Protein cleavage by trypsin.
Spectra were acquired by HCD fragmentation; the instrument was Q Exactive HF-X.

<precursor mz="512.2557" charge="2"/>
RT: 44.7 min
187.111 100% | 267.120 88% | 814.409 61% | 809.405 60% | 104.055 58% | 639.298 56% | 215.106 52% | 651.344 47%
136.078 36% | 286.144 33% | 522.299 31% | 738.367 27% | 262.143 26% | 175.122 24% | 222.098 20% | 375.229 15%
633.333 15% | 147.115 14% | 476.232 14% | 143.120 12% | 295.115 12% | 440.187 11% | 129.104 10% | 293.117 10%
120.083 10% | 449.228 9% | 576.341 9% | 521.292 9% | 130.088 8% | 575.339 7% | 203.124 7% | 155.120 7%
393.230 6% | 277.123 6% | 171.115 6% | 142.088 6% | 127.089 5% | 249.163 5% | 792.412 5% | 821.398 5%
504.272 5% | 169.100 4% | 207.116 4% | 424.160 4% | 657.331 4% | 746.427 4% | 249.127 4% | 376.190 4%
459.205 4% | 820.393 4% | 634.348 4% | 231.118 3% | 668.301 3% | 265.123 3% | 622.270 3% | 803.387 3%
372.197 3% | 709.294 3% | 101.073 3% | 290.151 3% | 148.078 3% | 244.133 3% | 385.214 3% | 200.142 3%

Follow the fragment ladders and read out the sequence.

The precursor m/z of 512.2557 at charge 2+ translates to a neutral mass of 1022.497 Da.

y fragments, read from the C-terminus, starting with one water and one proton (19.018):
y1 175.122: +156.104 = R
y2 290.151: +115.029 = D
y3 476.232: +186.081 = W
y4 639.298: +163.066 = Y
y5 738.367: +99.069 = V
y6 809.405: +71.038 = A
MH+ minus the last y ion: 214.10 = a gap that could be D + V

The b-ion series, read from the N-terminus, with a start of 1.007 (one proton):
b2 215.106: +214.099 = a gap that could be D + V
b3 286.144: +71.038 = A
b4 385.214: +99.070 = V

Combined: <214.099>AVYWDR. These steps give only the mass of each gap.

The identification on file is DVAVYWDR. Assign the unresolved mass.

214.099 Da is DV, whose residues add up to 214.095.
The peptide's calculated mass is 1022.482 Da.

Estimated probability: 99%
Interpreted peaks:
175.122  y1
290.151  y2
476.232  y3
639.298  y4
738.367  y5
809.405  y6
215.106  b2
286.144  b3
385.214  b4
459.205  y3-NH3
622.270  y4-NH3
187.111  a2
143.120  int VA-CO
171.115  int VA
449.228  int VYW
136.078  imm Y